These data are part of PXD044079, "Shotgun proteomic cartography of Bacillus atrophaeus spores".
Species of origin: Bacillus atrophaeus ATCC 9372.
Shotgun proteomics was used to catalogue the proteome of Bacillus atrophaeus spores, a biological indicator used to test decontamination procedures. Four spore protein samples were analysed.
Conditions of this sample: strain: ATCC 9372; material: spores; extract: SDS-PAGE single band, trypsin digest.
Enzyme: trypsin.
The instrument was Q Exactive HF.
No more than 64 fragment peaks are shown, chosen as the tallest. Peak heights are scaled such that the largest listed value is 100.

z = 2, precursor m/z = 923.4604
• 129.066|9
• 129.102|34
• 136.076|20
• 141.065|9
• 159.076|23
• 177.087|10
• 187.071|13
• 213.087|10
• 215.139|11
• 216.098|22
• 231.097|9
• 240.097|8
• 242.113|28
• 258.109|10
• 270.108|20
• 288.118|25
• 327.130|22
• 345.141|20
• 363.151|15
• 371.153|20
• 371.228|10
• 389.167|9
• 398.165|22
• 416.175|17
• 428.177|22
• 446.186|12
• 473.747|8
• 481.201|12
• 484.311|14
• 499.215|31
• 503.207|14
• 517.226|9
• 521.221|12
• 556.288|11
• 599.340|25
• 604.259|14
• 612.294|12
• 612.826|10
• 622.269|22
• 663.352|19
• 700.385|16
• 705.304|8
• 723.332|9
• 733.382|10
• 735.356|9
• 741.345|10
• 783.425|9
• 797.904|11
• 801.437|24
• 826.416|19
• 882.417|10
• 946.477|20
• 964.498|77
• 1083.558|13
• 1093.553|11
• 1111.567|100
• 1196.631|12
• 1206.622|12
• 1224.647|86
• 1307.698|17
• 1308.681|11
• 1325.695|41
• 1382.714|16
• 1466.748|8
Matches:
1. KIELDTTYFLTGTEGAS	99%
Molecular formula: C82H128N18O30; Theoretical neutral mass: 1844.9044 Da; Precursor mass error: +1.0 ppm; Intensity explained: 75%; Cleavages seen: 12 of 16; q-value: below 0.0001; Source protein: Metalloprotease (BATR1942_06230, A0ABM5LWT2); Taxon: Bacillus atrophaeus; Measured neutral mass: 1844.906 Da; Order not fixed by the main ion series: K1-E3, E14-G15, A16-S17
Explained peaks:
177.087 y2
363.151 y4
521.221 y6
622.269 y7
735.356 y8
882.417 y9
371.228 b3
484.311 b4
599.340 b5
700.385 b6
801.437 b7
964.498 b8
1111.567 b9
556.288 b9++
1224.647 b10
612.826 b10++
1325.695 b11
663.352 b11++
1382.714 b12
159.076 y2-H2O
216.098 y3-H2O
345.141 y4-H2O
446.186 y5-H2O
503.207 y6-H2O
604.259 y7-H2O
783.425 b7-H2O
946.477 b8-H2O
473.747 b8-H2O++
1093.553 b9-H2O
1307.698 b11-H2O
1308.681 b11-NH3
1466.748 b13-NH3
733.382 b13-H2O++
797.904 b14-H2O++
826.416 b15-H2O++
129.066 internal GA
187.071 internal EG
213.087 internal TE-H2O
215.139 internal LT
231.097 internal TE
240.097 internal EGA-H2O
258.109 internal EGA
270.108 internal GTE-H2O
288.118 internal GTE
389.167 internal TGTE
136.076 immonium Y